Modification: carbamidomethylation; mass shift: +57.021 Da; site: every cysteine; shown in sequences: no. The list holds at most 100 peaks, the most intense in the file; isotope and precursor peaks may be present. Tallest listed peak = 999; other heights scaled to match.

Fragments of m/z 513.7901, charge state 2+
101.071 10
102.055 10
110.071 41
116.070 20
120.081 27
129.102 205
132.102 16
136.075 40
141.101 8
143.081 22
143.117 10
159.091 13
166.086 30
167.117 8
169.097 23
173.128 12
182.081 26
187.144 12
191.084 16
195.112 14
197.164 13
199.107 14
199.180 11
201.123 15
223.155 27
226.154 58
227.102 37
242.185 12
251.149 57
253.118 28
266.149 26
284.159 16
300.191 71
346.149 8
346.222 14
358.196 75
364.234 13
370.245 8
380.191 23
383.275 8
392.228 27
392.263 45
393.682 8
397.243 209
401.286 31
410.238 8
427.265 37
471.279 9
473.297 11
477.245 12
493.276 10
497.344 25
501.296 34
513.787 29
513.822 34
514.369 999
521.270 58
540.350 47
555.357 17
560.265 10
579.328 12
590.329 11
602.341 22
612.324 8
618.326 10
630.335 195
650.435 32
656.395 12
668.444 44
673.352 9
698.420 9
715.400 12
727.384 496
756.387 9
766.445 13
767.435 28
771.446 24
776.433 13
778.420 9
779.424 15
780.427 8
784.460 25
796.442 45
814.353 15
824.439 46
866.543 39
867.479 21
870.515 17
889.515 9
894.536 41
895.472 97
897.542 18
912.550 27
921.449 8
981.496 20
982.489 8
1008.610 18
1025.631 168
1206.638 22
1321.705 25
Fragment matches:
102.055	imm(E)
110.071	imm(H)
132.102	y1
223.155	a2
251.149	b2
266.149	int PPA
300.191	y3
346.222	b3-H2O
364.234	b3
380.191	int LHE
397.243	y4
473.297	a4
477.245	int LHEP
493.276	int LLHE
501.296	b4
513.787	precursor^2
602.341	a5
612.324	b5-H2O
630.335	b5
727.384	b6
776.433	y7
796.442	a7
824.439	b7
867.479	a8
889.515	y8
895.472	b8
Assignment: HLLHEPPAL (prob. 99%)
Modifications: none; Formula: C48H75N13O12; Calculated monoisotopic mass: 1025.5658 Da; Precursor error: -0.2 ppm; Intensity explained: 35%; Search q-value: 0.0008; Measured neutral mass: 1025.566 Da; Stretches of unproven order: none

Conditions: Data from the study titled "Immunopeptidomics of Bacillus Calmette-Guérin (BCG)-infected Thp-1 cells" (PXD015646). No protease digestion was performed before the peptides were measured. Spectrometer: Orbitrap Fusion Lumos.